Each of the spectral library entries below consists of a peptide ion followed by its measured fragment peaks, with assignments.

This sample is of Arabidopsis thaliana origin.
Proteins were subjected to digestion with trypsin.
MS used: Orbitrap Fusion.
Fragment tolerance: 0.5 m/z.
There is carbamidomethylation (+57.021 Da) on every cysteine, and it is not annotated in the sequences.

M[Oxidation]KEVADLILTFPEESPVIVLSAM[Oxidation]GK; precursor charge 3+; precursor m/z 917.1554
120.2:18% "imm. F"
136.2:21%
169.1:19%
171.2:15%
175.2:20%
197.2:21%
227.2:30%
244.2:19%
268.3:15%
270.3:16%
310.4:15%
356.3:28%
443.4:24%
458.8:33% "b8++"
509.4:23% "y5"
515.6:25% "b9++"
557.0:73%
565.7:24%
576.3:18%
590.5:24%
621.5:37%
622.4:24% "y6"
630.5:22%
631.3:19%
673.4:31% "b6-NH3"
690.4:18% "b6"
721.5:22% "y7"
737.1:100% "y14++"
738.1:35%
744.5:39%
745.4:22%
760.6:24%
803.5:41% "b7"
804.5:25% "b7 13C"
810.4:34% "y15++"
811.5:26%
834.5:23% "y8"
861.6:47%
908.8:78% "b16++ or y17-H2O++"
911.2:46% "prec-H2O+++"
960.6:70%
961.7:30%
1015.3:20% "b18++"
1029.7:19% "b9"
1030.7:63% "y10"
1031.6:36% "y10 13C"
1073.6:37%
1098.7:23%
1112.8:40%
1113.8:29%
1117.6:29% "y11"
1130.8:31% "b10"
1131.8:25% "b10 13C"
1183.8:24%
1218.9:18%
1241.8:24%
1257.8:37%
1258.8:19%
1259.7:23% "b11-H2O"
1277.8:25% "b11"
1409.0:15%
1472.8:81% "y14"
1473.9:58% "y14 13C"
1474.8:33%
Posterior probability: 0.99

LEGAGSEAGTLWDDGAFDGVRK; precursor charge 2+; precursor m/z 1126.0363
129.3:5% "y1-H2O"
136.0:5%
175.2:6%
204.1:11%
215.2:6% "a2"
243.3:5% "b2"
300.3:9% "b3"
303.3:10% "y2"
459.4:52% "y4"
460.3:12% "y4 13C"
485.4:5%
540.3:6%
545.6:6%
574.4:11% "y5"
586.3:6%
589.5:6%
626.3:12% "b7-H2O"
644.4:7% "b7"
697.5:11% "b8-H2O"
715.4:8% "b8"
721.4:13% "y6"
724.6:6%
726.5:9%
742.4:7%
828.9:8%
849.6:50% "y8"
850.5:16% "y8 13C"
873.4:7% "b10"
874.4:7%
896.0:8%
912.7:12% "y17++"
940.7:12%
941.8:15%
964.6:35% "y9"
966.6:13%
968.6:12% "b11-H2O"
1005.2:84% "y20++"
1050.5:11%
1052.9:11%
1070.0:12%
1079.6:30% "y10"
1080.8:13% "y10 13C"
1108.7:24%
1117.4:100% "prec-H2O++"
1118.2:20%
1119.7:16%
1215.7:6%
1247.7:7% "y11-H2O"
1265.7:40% "y11"
1266.7:18% "y11 13C"
1270.4:8%
1287.7:13% "b13"
1305.6:7%
1329.1:9%
1378.8:20% "y12"
1379.8:11% "y12 13C"
1402.9:13%
1403.8:14%
1453.9:5%
1462.9:6% "y13-NH3"
1536.9:19% "y14"
1537.9:14% "y14 13C"
1607.8:11% "y15"
1608.9:14%
Posterior probability: 0.99

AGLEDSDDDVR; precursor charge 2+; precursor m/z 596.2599
129.2:40% "b2"
143.2:22%
147.3:23%
173.2:68%
175.2:30% "y1"
199.2:23%
201.2:48%
242.2:39% "b3"
243.2:26%
244.2:22%
274.3:50% "y2"
287.2:19%
302.2:22%
355.2:41%
356.1:71%
357.2:93%
358.1:90%
371.3:20% "b4"
447.3:20%
458.4:17%
475.3:18%
482.2:15%
487.5:14%
496.5:39%
546.5:42%
578.5:69%
587.0:95% "prec-H2O++"
587.9:73%
614.4:10%
619.4:20% "y5"
620.4:10% "y5 13C"
638.4:11%
659.5:15%
660.5:15%
706.4:46% "y6"
707.4:15% "y6 13C"
779.6:12%
780.4:22%
791.5:36%
792.5:18%
803.5:9%
821.4:100% "y7"
822.5:32% "y7 13C"
836.5:10%
877.4:7%
890.6:19%
932.4:19% "y8-H2O"
950.4:92% "y8"
951.4:38% "y8 13C"
990.6:10%
991.6:58%
992.6:38%
1044.5:5%
1060.6:5%
1063.5:6% "y9"
1064.5:6%
1077.6:9%
1078.6:5%
1100.9:1%
1120.6:6% "y10"
1121.6:4% "y10 13C"
1132.7:1%
1135.5:2%
1136.6:1%
Posterior probability: 0.99

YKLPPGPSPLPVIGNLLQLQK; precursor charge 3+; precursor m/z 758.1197
129.2:52% "y1-H2O"
136.2:34% "imm. Y"
147.2:22% "y1"
169.2:26%
175.2:23%
197.3:32%
214.2:21%
215.3:22%
225.2:22%
242.3:27%
281.2:30%
299.1:46%
300.3:20%
355.2:37%
359.2:19%
371.4:16% "y3-NH3"
399.3:18%
415.2:22%
429.2:38%
435.4:18%
453.3:15%
469.4:16% "b9++"
481.4:22%
503.2:31%
510.4:18%
511.6:20%
513.6:27%
550.3:22%
560.5:19%
611.8:22% "y11++"
612.6:34%
621.4:36%
629.5:26% "y5"
698.5:22%
699.6:22%
749.6:32%
753.6:27% "b7"
763.4:30%
768.5:31%
813.4:76%
814.5:36%
845.5:35%
856.6:23% "y7"
866.8:34%
895.4:30%
913.6:44% "y8"
914.5:100%
915.4:48%
934.7:29%
943.5:28% "b18++"
944.6:26%
1026.7:35% "y9"
1027.7:33%
1034.6:29%
1046.7:25%
1047.6:28%
1050.7:33% "b10"
1117.7:15%
1133.5:16%
1161.7:26%
1222.9:25% "y11"
1223.8:22% "y11 13C"
1247.7:38%
1248.7:24%
Posterior probability: 0.99

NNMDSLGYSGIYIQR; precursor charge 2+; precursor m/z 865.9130
129.2:40%
136.2:41% "imm. Y"
147.1:33%
157.2:34% "y1-H2O"
185.2:59%
186.1:32%
201.3:28% "a2"
214.3:32%
229.2:42% "b2"
244.2:30%
284.3:39%
285.2:31%
313.3:23%
327.4:25%
360.3:21% "b3"
381.2:22%
398.4:50% "y3-H2O"
399.4:26%
428.3:21%
480.3:30%
497.4:45%
571.4:40%
584.6:27%
610.4:22%
640.5:30%
649.4:21%
661.5:23%
688.3:22%
701.0:32%
727.4:34%
734.5:52%
743.3:30%
749.4:32% "y6"
781.1:36%
836.5:42% "y7"
848.3:59%
856.7:74% "prec-H2O++"
857.6:73%
904.7:34%
945.7:36%
948.6:28%
991.6:43%
992.7:31%
999.6:31% "y8"
1000.7:26%
1056.6:77% "y9"
1057.6:48% "y9 13C"
1060.8:25%
1083.8:28%
1084.7:52%
1120.6:63%
1121.7:41%
1131.7:21%
1132.8:22%
1156.8:22%
1169.7:30% "y10"
1233.7:100%
1234.7:70%
1235.6:33%
1256.8:28% "y11"
1257.9:23% "y11 13C"
1332.8:23%
1371.8:23% "y12"
1446.9:23%
Posterior probability: 0.99